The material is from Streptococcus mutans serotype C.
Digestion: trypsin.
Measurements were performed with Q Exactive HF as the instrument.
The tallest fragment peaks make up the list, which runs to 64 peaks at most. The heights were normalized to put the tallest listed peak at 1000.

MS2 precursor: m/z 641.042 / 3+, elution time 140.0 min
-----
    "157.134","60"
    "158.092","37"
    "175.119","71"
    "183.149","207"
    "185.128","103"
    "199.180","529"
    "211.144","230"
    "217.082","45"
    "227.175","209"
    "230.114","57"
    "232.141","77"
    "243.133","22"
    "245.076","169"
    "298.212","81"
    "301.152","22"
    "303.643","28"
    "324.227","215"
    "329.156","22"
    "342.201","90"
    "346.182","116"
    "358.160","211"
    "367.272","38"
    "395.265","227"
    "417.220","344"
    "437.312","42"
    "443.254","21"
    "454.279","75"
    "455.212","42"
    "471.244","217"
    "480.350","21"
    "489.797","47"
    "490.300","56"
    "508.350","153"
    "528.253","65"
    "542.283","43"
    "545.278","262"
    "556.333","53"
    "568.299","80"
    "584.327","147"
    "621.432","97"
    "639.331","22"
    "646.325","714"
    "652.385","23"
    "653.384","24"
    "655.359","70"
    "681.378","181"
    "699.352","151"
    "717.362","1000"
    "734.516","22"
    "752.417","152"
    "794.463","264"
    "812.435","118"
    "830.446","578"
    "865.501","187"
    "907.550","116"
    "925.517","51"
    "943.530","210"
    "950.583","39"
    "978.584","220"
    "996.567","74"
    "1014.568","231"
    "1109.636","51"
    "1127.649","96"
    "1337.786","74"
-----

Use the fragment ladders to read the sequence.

The neutral mass is 1920.104 Da for the 3+ precursor at m/z 641.042.

y series, reading in from the C-terminus, initial value water plus a proton (19.018):
y1 175.119: +156.101 = R
y2 232.141: +57.022 = G
y3 346.182: +114.041 = N
y4 417.220: +71.038 = A
y5 545.278: +128.058 = Q
y6 646.325: +101.047 = T
y7 717.362: +71.037 = A
y8 830.446: +113.084 = L/I
y9 943.530: +113.084 = L/I
y10 1014.568: +71.038 = A
y11 1127.649: +113.081 = L/I
y13 1337.786: +210.137 = possibly L/I + P (order not shown)
The gap from the last y ion to the whole peptide (MH+) is 583.33, which corresponds to an unassigned stretch

For the b series, read from the N-terminus and start from a proton (1.007):
b2 227.175: +226.168 = possibly L/I + L/I
b3 342.201: +115.026 = D
b4 471.244: +129.043 = E
b5 584.327: +113.083 = L/I
b6 681.378: +97.051 = P
b7 794.463: +113.085 = L/I
b8 907.550: +113.087 = L/I
b9 978.584: +71.034 = A

Result: <226.168>DELPLLALLATQANGR, incomplete where a mass is shown. Any L could be I.

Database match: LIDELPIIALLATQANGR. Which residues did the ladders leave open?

LI accounts for the 226.168 gap (calc. 226.168).
Whole peptide: calculated 1920.104 Da, measured 1920.104.

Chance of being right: 99%
Identified fragments: internal IA-CO at 157.134; y1-NH3 at 158.092; y1 at 175.119; internal LP-CO at 183.149; internal IA at 185.128; a2 at 199.180; internal LP at 211.144; internal DE-CO at 217.082; b2 at 227.175; internal TQ at 230.114; y2 at 232.141; internal EL at 243.133; internal DE at 245.076; internal IIA at 298.212; internal ATQ at 301.152; internal LPI at 324.227; y3-NH3 at 329.156; b3 at 342.201; y3 at 346.182; internal IDE at 358.160; internal PIIA at 395.265; y4 at 417.220; internal LPII at 437.312; internal DELP at 455.212; b4 at 471.244; internal PIIAL at 508.350; y5-NH3 at 528.253; y5 at 545.278; a5 at 556.333; b5 at 584.327; internal PIIALL at 621.432; y6 at 646.325; a6 at 653.384; b6 at 681.378; y7-H2O at 699.352; y7 at 717.362; b7 at 794.463; y8-H2O at 812.435; y8 at 830.446; b8 at 907.550; y9-H2O at 925.517; y9 at 943.530; a9 at 950.583; b9 at 978.584; y10 at 1014.568; y11-H2O at 1109.636; y11 at 1127.649; y13 at 1337.786